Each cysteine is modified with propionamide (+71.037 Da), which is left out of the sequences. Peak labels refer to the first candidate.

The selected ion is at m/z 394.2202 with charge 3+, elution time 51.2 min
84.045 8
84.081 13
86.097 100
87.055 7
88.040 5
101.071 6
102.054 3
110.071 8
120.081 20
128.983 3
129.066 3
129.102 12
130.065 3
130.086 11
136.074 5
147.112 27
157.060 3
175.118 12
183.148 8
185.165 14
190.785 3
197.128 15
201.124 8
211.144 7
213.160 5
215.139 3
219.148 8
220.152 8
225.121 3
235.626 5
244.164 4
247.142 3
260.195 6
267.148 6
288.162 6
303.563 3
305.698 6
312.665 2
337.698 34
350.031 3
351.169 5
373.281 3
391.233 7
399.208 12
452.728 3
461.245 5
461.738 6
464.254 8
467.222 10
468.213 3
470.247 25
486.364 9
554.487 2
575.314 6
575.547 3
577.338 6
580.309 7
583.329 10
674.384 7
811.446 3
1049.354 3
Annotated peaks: y1 +R = 175.118; y3 +SH = 399.208; y4 +A = 470.247; y4 2+ = 235.626; y5 +L = 583.329; y7 +DL = 811.446; y8-H2O 2+ = 461.245; y8-NH3 2+ = 461.738; b2-NH3 = 225.121; b4-H2O = 467.222; b4-NH3 = 468.213; b5-H2O = 580.309; a1 = 101.071; Imm-Q-NH3 = 84.045; Imm-L/I = 86.097; Imm-D = 88.040; Imm-H = 110.071
Leading candidate: QIQDLLASHR [very strong]
PTMs: none
Precursor mass error: +2.3 ppm
Protein match: Transforming growth factor beta receptor associated protein 1 (TGFBRAP1, A0AAA9TU88)
Protein positions: 364-373
Species: Bos taurus
Order not shown by the fragments: Q1-Q3, D4-L5, S8-H9

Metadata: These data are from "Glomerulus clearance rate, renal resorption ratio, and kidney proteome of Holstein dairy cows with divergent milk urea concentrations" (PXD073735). Species of origin: Bos taurus. Experimental condition: strain: German Holstein; material: kidney cortex and medulla; medium: total mixed ration, 15% crude protein. Enzyme: trypsin. For these measurements the instrument was Q Exactive HF.